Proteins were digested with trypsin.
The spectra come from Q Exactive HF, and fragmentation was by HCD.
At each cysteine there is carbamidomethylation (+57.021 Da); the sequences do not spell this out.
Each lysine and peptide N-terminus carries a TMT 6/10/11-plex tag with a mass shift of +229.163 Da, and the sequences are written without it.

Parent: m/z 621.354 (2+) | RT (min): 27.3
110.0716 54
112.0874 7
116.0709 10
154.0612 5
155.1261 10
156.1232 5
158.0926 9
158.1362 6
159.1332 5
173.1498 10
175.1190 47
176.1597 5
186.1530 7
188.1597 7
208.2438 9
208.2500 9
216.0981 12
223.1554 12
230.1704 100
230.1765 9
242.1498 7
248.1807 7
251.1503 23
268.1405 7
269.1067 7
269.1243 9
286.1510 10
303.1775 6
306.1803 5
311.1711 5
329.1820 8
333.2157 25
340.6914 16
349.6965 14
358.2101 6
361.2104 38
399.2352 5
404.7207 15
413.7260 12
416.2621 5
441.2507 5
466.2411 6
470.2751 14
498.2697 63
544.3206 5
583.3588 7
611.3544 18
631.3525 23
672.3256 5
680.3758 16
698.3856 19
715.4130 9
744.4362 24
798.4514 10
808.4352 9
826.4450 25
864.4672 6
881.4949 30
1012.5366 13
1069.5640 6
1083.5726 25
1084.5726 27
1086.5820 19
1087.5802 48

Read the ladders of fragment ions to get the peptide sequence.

At charge 2+, a precursor m/z of 621.354 gives a neutral mass of 1240.693 Da.

Reading from the C-terminal end, the y series starts at water plus a proton (19.018):
y1 175.1190: +156.1012 = R
y2 303.1775: +128.0585 = Q
y3 416.2621: +113.0846 = L/I
y4 544.3206: +128.0585 = Q
y5 631.3525: +87.0319 = S
y6 744.4362: +113.0837 = L/I
y7 881.4949: +137.0587 = H
Remaining mass between the last y ion and MH+: 360.21 = M with the terminal +229.16

b ions, from the N-terminus, starting at a proton (1.007):
b1 361.2104: +360.2031 = M with the terminal +229.16
b2 498.2697: +137.0593 = H
b3 611.3544: +113.0847 = L/I
b4 698.3856: +87.0312 = S
b5 826.4450: +128.0594 = Q
Spacing between the final b ion and MH+ minus water: 397.25 = an unassigned stretch

The matched sequence, MHLSQIQR, has a theoretical mass of 1240.691 Da. The ladders do not distinguish L from I.

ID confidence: 0.99
Annotated peaks:
y1+	175.1190
y2+	303.1775
y3+	416.2621
y4+	544.3206
y5+	631.3525
y6+	744.4362
y7+	881.4949
y7++	441.2507
b1+	361.2104
b2+	498.2697
b3+	611.3544
b4+	698.3856
b4++	349.6965
b5+	826.4450
b5++	413.7260
y1-NH3+	158.0926
y2-NH3+	286.1510
y3-NH3+	399.2352
y7-NH3+	864.4672
b4-H2O+	680.3758
b4-H2O++	340.6914
b5-H2O+	808.4352
b5-H2O++	404.7207
a1+	333.2157
a3+	583.3588
a5+	798.4514
int(SQ)	216.0981
int(HL-CO)	223.1554
int(QI)	242.1498
int(HL)	251.1503
int(LSQ-H2O)	311.1711
int(LSQ)	329.1820
int(HLSQ)	466.2411
H immonium	110.0716
R-NH3 immonium	112.0874
intact tag	230.1704